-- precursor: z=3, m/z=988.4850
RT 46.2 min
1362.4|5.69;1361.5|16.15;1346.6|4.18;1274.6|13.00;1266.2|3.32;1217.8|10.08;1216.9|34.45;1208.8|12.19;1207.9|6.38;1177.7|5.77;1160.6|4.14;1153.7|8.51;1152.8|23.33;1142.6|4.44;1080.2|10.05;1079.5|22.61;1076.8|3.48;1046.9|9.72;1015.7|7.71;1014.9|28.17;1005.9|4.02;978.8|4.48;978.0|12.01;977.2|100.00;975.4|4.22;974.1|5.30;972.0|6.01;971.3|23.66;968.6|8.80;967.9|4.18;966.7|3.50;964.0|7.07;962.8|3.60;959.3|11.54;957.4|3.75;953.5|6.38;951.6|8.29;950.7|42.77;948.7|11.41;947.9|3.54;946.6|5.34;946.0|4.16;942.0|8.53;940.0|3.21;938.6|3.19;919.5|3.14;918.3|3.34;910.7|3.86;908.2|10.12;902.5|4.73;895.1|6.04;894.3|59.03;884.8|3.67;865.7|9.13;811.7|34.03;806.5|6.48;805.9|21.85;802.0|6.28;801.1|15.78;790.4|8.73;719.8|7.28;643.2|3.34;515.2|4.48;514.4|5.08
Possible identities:
- QNC[Propionamide]DQFEKLGEYGFQNALIVRYTR (40%)
- anything else (60%)
Measured neutral mass: 2962.433 Da
Annotation:
894.3: y15^2
950.7: y16^2
1216.9: y20^2
811.7: y20^3
1014.9: y17^2
1152.8: y19^2
1079.5: y18^2 or b18^2
1361.5: y22^2
801.1: y13^2
1274.6: y21^2
865.7: y14^2
790.4: y6-NH3 or b6-NH3
1177.7: b9
1346.6: b11-NH3
643.2: b5-NH3
918.3: b7-H2O

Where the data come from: The biological material was derived from Staphylococcus aureus. Recorded for this sample: genotype: srtA deletion; treatment: albumin bait; extract: albumin pull-down. Protease: trypsin. Precursors were fragmented using CID; instrument: LTQ Orbitrap Elite. The fragment scans are low resolution (about ±0.5 m/z).